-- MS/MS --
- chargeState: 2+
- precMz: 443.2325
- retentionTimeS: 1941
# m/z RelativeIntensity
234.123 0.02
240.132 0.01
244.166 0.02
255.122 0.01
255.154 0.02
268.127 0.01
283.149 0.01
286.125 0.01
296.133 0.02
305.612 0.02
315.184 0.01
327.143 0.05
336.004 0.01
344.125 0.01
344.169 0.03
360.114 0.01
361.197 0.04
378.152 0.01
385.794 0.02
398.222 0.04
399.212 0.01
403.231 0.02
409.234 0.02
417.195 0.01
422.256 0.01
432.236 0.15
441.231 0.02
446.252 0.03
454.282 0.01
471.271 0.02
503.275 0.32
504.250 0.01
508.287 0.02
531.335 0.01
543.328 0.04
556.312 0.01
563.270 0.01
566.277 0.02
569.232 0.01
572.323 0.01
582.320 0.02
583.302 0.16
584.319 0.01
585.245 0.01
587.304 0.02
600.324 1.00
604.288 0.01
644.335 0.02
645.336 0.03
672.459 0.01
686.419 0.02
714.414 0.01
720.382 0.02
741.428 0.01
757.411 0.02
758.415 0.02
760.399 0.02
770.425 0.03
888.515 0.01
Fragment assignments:
240.132	int. PAA
268.127	b3-H2O
344.169	y2-NH3
361.197	y2
432.236	y3
503.275	y4
583.302	y5-NH3
600.324	y5
770.425	y7
Assignment: DGLPAAWR
Confidence: 0.99
Modified residues: none | Monoisotopic mass: 884.4505 Da | Error: -0.0 ppm | Share of listed intensity explained: 67% | Bonds covered: 5 of 7 | Taxon: Caulobacter vibrioides | Neutral mass: 884.450 Da | Residues the ladder does not order: G2-L3, W7-R8

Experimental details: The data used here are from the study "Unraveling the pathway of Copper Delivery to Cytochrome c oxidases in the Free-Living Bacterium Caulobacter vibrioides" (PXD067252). The material is from Caulobacter vibrioides NA1000. Washed cell pellets lysed by pressure disruption with 0.01% SDS; FASP with DTT/iodoacetamide and overnight trypsin digestion; nanoElute C18 25 cm nano-LC coupled to timsTOF Pro, DDA-PASEF, Mascot search. The sample: strain: NA1000; material: whole cells. Digested with trypsin. Acquisition instrument: timsTOF Pro.